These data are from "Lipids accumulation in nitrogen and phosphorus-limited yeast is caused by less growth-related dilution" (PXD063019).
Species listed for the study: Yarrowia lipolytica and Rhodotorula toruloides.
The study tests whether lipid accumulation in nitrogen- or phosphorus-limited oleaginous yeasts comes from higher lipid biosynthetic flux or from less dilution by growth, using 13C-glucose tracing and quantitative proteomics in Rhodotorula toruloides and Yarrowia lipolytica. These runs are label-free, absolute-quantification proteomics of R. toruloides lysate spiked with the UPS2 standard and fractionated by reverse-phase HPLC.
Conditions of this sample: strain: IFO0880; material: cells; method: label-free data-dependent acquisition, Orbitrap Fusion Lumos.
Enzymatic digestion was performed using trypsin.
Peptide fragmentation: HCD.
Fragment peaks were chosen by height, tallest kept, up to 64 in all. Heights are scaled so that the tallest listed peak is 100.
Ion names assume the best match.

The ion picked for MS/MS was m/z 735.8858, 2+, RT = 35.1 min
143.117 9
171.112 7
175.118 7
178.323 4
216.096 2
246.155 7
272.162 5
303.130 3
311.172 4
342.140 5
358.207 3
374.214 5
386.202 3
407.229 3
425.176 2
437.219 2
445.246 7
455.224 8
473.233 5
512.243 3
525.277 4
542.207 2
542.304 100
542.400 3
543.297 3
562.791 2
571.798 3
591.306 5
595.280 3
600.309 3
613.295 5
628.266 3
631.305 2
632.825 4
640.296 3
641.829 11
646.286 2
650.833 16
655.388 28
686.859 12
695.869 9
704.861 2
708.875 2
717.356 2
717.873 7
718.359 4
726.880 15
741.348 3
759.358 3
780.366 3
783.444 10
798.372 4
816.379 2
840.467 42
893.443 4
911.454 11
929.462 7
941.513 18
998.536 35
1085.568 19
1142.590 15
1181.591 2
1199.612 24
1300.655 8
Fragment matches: y1 +R = 175.118; y2 +A = 246.155; y3 +Q = 374.214; y4 +A = 445.246; y5 +P = 542.304; y6 +L = 655.388; y7 +Q = 783.444; y8 +G = 840.467; y9 +T = 941.513; y10 +G = 998.536; y11 +S = 1085.568; y12 +G = 1142.590; y12²⁺ = 571.798; y13 +G = 1199.612; y13²⁺ = 600.309; y14 +T = 1300.655; y14²⁺ = 650.833; b2 +GL = 171.112; b3 +T = 272.162; b5 +GG = 386.202; b6 +S = 473.233; b8 +GT = 631.305; b10 +GQ = 816.379; b11 +L = 929.462; y5-NH3 = 525.277; y12-H2O²⁺ = 562.791; y13-H2O = 1181.591; y13-H2O²⁺ = 591.306; y14-H2O²⁺ = 641.829; b4-H2O = 311.172; b6-H2O = 455.224; b7-H2O = 512.243; b8-H2O = 613.295; b10-H2O = 798.372; b11-H2O = 911.454; a2 = 143.117; a5 = 358.207; p-H2O²⁺ = 726.880; internal TGG = 216.096; internal TGGS = 303.130
Candidates, best first:
1. GLTGGSGTGQLPAQAR | 99%
Chemical formula: C60H103N21O22 | Monoisotopic mass: 1469.7587 Da | Mass error: -1.1 ppm | Bonds covered: 14 of 15 | Measured neutral mass: 1469.757 Da | Residues whose order the peaks leave open: G1-L2